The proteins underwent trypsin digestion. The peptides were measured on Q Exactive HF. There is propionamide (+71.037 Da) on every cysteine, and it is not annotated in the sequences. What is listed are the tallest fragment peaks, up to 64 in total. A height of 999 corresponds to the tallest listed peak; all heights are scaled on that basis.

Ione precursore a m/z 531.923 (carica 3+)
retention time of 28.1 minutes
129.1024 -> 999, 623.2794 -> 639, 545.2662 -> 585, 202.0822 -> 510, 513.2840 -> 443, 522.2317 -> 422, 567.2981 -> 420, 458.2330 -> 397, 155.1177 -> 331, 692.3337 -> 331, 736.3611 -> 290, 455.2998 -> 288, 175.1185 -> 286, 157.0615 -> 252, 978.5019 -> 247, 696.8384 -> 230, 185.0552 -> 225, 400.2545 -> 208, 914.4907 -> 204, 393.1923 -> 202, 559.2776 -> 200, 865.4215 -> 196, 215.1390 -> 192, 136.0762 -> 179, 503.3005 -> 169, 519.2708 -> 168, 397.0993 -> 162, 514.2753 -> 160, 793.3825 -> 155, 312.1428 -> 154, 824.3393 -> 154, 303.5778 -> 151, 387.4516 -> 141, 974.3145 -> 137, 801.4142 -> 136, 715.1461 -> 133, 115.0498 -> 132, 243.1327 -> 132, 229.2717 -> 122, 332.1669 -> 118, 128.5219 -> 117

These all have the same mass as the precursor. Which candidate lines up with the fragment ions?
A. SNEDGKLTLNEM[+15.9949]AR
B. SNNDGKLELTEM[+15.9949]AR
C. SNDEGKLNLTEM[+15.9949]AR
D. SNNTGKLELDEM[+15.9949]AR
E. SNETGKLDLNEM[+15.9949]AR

The answer is SNNDGKLELTEM[+15.9949]AR, option B. Series b and y, matched ions: 5 for A, 10 for B, 8 for C, 5 for D and 5 for E.

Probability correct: 0.99
Ion assignments:
175.1185: y1
185.0552: b2-NH3
202.0822: b2
312.1428: y5^2
393.1923: y3
458.2330: y4-CH4SO
522.2317: y4
559.2776: y5-CH4SO
623.2794: y5
696.8384: y12^2
736.3611: y6
865.4215: y7
914.4907: y8-CH4SO
978.5019: y8